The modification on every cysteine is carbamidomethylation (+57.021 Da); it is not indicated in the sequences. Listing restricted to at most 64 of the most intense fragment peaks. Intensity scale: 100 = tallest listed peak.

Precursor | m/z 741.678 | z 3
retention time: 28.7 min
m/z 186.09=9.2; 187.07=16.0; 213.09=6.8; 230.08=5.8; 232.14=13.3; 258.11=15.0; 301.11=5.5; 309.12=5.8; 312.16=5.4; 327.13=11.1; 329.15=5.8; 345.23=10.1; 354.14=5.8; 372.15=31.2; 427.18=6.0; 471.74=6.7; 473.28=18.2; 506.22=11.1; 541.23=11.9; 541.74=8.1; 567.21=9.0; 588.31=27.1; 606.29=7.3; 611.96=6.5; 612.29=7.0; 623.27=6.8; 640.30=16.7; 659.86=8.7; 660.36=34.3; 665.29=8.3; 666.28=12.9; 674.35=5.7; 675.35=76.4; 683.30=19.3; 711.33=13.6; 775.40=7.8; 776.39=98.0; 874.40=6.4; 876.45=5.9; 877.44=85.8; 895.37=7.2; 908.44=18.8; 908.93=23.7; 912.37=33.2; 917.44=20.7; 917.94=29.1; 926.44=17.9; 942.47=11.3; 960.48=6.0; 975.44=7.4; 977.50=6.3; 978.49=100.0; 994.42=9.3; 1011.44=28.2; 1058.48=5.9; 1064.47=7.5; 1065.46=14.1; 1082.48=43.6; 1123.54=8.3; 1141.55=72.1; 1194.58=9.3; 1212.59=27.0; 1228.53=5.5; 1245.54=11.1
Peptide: ADANPDVN(deam)NVAYTTTSN(deam)QLGR, 60% or ADANPDVNN(deam)VAYTTTSN(deam)QLGR, 35%
Positional isomers that this scan does not fully resolve.
Source protein: cytochrome-c oxidase (ctaC2, A0A0D8FR91) | Location: 208-228 | Neutral mass: 2222.012 Da
Fragment matches, assuming the first:
m/z 186.09=9.2 "int. AN"; 187.07=16.0 "b2+"; 213.09=6.8 "int. PD"; 230.08=5.8 "int. N(deam)N"; 232.14=13.3 "y2+"; 258.11=15.0 "b3+"; 301.11=5.5 "int. DAN"; 309.12=5.8 "n/a"; 312.16=5.4 "int. PDV"; 327.13=11.1 "int. NPD"; 329.15=5.8 "int. VN(deam)N"; 345.23=10.1 "y3+"; 354.14=5.8 "b4-H2O+"; 372.15=31.2 "b4+"; 427.18=6.0 "int. PDVN(deam)"; 471.74=6.7 "n/a"; 473.28=18.2 "y4+"; 506.22=11.1 "n/a"; 541.23=11.9 "int. PDVN(deam)N"; 541.74=8.1 "n/a"; 567.21=9.0 "b6-NH3+"; 588.31=27.1 "y5+"; 606.29=7.3 "n/a"; 611.96=6.5 "n/a"; 612.29=7.0 "n/a"; 623.27=6.8 "n/a"; 640.30=16.7 "int. PDVN(deam)NV"; 659.86=8.7 "n/a"; 660.36=34.3 "n/a"; 665.29=8.3 "b7-H2O+"; 666.28=12.9 "b7-NH3+"; 674.35=5.7 "n/a"; 675.35=76.4 "y6+"; 683.30=19.3 "b7+"; 711.33=13.6 "n/a"; 775.40=7.8 "n/a"; 776.39=98.0 "y7+"; 874.40=6.4 "n/a"; 876.45=5.9 "n/a"; 877.44=85.8 "y8+"; 895.37=7.2 "n/a"; 908.44=18.8 "n/a"; 908.93=23.7 "n/a"; 912.37=33.2 "b9+"; 917.44=20.7 "y17-H2O++"; 917.94=29.1 "y17-H2O++ isotope"; 926.44=17.9 "y17++"; 942.47=11.3 "n/a"; 960.48=6.0 "y9-H2O+"; 975.44=7.4 "n/a"; 977.50=6.3 "n/a"; 978.49=100.0 "y9+"; 994.42=9.3 "b10-NH3+"; 1011.44=28.2 "b10+"; 1058.48=5.9 "n/a"; 1064.47=7.5 "b11-H2O+"; 1065.46=14.1 "b11-NH3+"; 1082.48=43.6 "b11+"; 1123.54=8.3 "y10-H2O+"; 1141.55=72.1 "y10+"; 1194.58=9.3 "y11-H2O+"; 1212.59=27.0 "y11+"; 1228.53=5.5 "b12-NH3+"; 1245.54=11.1 "b12+"

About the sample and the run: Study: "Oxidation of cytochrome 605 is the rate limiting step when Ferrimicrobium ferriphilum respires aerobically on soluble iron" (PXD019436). Origin (species): Ferrimicrobium acidiphilum DSM 19497. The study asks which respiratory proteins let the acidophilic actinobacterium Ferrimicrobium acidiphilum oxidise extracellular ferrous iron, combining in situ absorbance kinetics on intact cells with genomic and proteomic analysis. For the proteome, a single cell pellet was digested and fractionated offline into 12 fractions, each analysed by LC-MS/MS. Conditions of this sample: run type: fraction series; strain: DSM 19497; material: cells; fraction: basic reverse phase fraction 04. Protein cleavage by trypsin. The instrument in this experiment was Orbitrap Fusion; ions were fragmented by HCD.